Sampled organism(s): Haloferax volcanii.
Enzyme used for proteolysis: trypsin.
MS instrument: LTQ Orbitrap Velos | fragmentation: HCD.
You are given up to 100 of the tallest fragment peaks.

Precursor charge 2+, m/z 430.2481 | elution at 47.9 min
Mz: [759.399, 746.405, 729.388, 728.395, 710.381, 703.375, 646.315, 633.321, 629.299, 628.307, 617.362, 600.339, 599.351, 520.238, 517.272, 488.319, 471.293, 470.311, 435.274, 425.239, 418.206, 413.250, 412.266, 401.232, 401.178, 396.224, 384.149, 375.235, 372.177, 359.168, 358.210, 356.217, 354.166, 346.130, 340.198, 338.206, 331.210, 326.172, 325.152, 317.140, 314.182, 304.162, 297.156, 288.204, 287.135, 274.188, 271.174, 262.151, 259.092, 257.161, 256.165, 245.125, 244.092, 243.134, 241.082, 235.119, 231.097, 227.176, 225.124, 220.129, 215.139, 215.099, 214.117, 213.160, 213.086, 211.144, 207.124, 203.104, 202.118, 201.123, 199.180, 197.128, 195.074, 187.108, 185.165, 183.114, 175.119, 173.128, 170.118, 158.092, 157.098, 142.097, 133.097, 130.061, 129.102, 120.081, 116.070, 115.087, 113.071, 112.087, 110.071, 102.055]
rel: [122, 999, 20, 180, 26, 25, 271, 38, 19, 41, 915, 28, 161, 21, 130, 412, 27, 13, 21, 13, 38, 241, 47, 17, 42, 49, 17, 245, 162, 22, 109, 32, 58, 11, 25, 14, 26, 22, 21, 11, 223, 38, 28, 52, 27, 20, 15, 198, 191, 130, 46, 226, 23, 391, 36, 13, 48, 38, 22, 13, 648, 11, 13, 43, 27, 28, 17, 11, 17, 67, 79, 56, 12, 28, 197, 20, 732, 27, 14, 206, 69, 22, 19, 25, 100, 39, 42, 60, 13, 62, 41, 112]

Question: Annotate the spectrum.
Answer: y1 +R 175.119 | y2 +S 262.151 | y3 +L 375.235 | y4 +L 488.319 | y5 +E 617.362 | y6 +E 746.405 | b2 +IE 243.134 | b3 +E 372.177 | y1-NH3 158.092 | y2-NH3 245.125 | y3-NH3 358.210 | y4-H2O 470.311 | y4-NH3 471.293 | y5-H2O 599.351 | y5-NH3 600.339 | y6-H2O 728.395 | b2-H2O 225.124 | b3-H2O 354.166 | a2 215.139 | LS-CO internal 173.128 | LS-H2O internal 183.114 | LL-CO internal 199.180 | LS internal 201.123 | LL internal 227.176 | EE-CO internal 231.097 | EE-H2O internal 241.082 | EE internal 259.092 | ELL-H2O internal 338.206 | ELL internal 356.217 | Imm-E 102.055 | Imm-R-NH3 112.087

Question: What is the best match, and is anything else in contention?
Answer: IEELLSR
Assignment confidence: 99%

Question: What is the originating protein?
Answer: Putative nickel-responsive regulator (JK351_13300, A0A8T5CPX6), residues 113 to 119 (not unique: other genes encoding it, 1).